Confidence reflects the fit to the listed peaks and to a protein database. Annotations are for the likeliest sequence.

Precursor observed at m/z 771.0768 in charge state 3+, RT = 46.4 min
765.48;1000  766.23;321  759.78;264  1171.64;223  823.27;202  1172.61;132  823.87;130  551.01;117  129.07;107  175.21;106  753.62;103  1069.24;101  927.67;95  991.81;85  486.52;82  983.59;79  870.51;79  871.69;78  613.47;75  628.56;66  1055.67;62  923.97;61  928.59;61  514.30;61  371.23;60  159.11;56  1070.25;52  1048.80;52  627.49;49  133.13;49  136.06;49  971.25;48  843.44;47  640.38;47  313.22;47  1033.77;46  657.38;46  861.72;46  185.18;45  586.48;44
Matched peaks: 175.21 y1, 870.51 y7, 486.52 y8++, 551.01 y9++, 313.22 b3, 627.49 b6, 1033.77 b18++, 1069.24 b19++, 766.23 b7-NH3
Best hit: QALQGEREGLEETLRNLQAR (prob. 0.90)
Modifications: none; Molecular formula: C95H163N33O34; Calculated mass: 2310.2040 Da; Mass error: +2.0 ppm; Share of listed intensity explained: 21%; Bond coverage: 7 of 19; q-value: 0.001; Taxon: Mus musculus

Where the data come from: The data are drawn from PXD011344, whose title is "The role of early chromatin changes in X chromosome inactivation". Taxonomy: Mus musculus. The study examines the order of chromatin and transcription changes during X chromosome loss of activity, induced by doxycycline-driven Xist expression in female mouse embryonic stem cells. To find HDAC3 interaction partners, anti-FLAG immunoprecipitations from endogenously 3xFLAG-tagged HDAC3 cells were compared with untagged parental cells by label-free mass spectrometry, in five replicates each. Nuclear extracts, anti-FLAG M2 magnetic bead IP, on-bead trypsin/LysC digestion, C18 StageTip desalting; nano-LC on 50 cm C18 column, 100 min gradient, Orbitrap Fusion with HCD fragmentation and ion trap MS2; label-free quantification. Sample conditions: strain: TX1072 female embryonic stem cell line or derived clone; material: embryonic stem cell nuclear extract; extract: anti-FLAG immunoprecipitation, on-bead digest. Enzyme: trypsin. Note that the data were acquired on Orbitrap Fusion with HCD fragmentation. MS2 resolution: low (0.5 m/z tolerance).